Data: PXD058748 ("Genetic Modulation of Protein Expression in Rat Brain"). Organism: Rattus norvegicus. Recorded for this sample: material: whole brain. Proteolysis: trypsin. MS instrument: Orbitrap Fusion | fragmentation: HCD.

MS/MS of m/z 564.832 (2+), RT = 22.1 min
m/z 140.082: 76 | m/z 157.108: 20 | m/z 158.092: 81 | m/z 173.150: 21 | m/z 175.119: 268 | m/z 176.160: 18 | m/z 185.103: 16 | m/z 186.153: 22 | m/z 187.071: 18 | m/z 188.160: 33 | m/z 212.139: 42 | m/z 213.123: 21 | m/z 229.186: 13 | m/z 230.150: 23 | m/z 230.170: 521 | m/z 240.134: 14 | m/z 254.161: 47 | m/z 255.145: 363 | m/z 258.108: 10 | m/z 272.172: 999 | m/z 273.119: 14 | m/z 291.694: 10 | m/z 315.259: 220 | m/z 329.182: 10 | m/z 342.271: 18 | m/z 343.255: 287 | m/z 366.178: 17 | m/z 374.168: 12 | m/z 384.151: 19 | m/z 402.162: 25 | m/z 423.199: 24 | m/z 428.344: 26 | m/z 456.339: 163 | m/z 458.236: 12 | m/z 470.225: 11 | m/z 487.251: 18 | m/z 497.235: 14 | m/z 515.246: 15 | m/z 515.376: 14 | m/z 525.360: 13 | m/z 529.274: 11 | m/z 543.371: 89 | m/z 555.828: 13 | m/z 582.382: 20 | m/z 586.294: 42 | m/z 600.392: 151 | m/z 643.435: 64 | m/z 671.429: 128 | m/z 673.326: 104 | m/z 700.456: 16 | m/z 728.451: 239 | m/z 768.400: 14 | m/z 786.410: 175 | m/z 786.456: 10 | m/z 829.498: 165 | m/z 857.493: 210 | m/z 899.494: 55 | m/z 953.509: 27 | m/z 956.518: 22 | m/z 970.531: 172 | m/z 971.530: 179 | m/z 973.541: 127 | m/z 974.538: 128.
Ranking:
- (tmt)-ILSGAGEPR | secure, 99%
PTMs: a TMT 6/10/11-plex tag on the N-terminus | Formula: C46[13C]4H86N13[15N]O15 | Theoretical neutral mass: 1127.6502 Da | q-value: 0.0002 | Organism: Rattus norvegicus
Annotated peaks:
* 175.119 = y(1)+
* 272.172 = y(2)+
* 458.236 = y(4)+
* 529.274 = y(5)+
* 586.294 = y(6)+
* 673.326 = y(7)+
* 786.410 = y(8)+
* 343.255 = b(1)+
* 456.339 = b(2)+
* 543.371 = b(3)+
* 600.392 = b(4)+
* 671.429 = b(5)+
* 728.451 = b(6)+
* 857.493 = b(7)+
* 157.108 = y(1)-H2O+
* 158.092 = y(1)-NH3+
* 254.161 = y(2)-H2O+
* 255.145 = y(2)-NH3+
* 768.400 = y(8)-H2O+
* 525.360 = b(3)-H2O+
* 582.382 = b(4)-H2O+
* 315.259 = a(1)+
* 428.344 = a(2)+
* 515.376 = a(3)+
* 643.435 = a(5)+
* 700.456 = a(6)+
* 829.498 = a(7)+
* 555.828 = prec-H2O++
* 187.071 = internal-GE
* 258.108 = internal-AGE
* 273.119 = internal-SGAG
* 329.182 = internal-LSGA
* 230.170 = tag ion